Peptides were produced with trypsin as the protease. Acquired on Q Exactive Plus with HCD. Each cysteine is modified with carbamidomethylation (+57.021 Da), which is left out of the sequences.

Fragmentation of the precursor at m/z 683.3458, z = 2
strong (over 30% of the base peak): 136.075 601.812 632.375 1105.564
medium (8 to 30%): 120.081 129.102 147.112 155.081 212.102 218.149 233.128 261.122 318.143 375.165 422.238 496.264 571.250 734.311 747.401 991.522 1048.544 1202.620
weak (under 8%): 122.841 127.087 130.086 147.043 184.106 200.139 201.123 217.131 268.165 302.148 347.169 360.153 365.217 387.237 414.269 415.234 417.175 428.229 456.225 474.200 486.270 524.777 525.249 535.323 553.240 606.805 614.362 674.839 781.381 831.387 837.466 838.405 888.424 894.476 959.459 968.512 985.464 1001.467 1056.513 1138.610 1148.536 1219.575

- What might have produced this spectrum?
  YPGGPFDPLGFAK
ID confidence: almost certain, 99%
Other contenders: -

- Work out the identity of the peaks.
  - y1, 147.112
- y2, 218.149
- y3, 365.217
- y4, 422.238
- y5, 535.323
- y6, 632.375
- y7, 747.401
- y8, 894.476
- y9, 991.522
- y9++, 496.264
- y10, 1048.544
- y10++, 524.777
- y11, 1105.564
- y12, 1202.620
- y12++, 601.812
- b2, 261.122
- b3, 318.143
- b4, 375.165
- b7, 734.311
- b10, 1001.467
- b11, 1148.536
- b12, 1219.575
- y1-H2O, 129.102
- y1-NH3, 130.086
- y2-H2O, 200.139
- y2-NH3, 201.123
- a2, 233.128
- a4, 347.169
- internal PG-CO, 127.087
- internal PG, 155.081
- internal PGG, 212.102
- internal PLG, 268.165
- internal GPF, 302.148
- internal PFD, 360.153
- internal PLGF, 415.234
- internal GPFD, 417.175
- internal PGGPF, 456.225
- internal PLGFA, 486.270
- internal PGGPFD, 571.250
- imm F, 120.081
- imm Y, 136.075

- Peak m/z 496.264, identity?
  mz=496.264; ion=y9++; description=the last 9 residues (PFDPLGFAK), charge 2+

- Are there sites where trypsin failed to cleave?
  Zero missed sites.

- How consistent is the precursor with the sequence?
  The m/z should be 683.3455 in theory, so the error is +0.4 ppm.

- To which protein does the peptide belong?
  Chlorophyll a-b binding protein, chloroplastic (AXG93_1502s1100, A0A176WCV3), residues 167 to 179.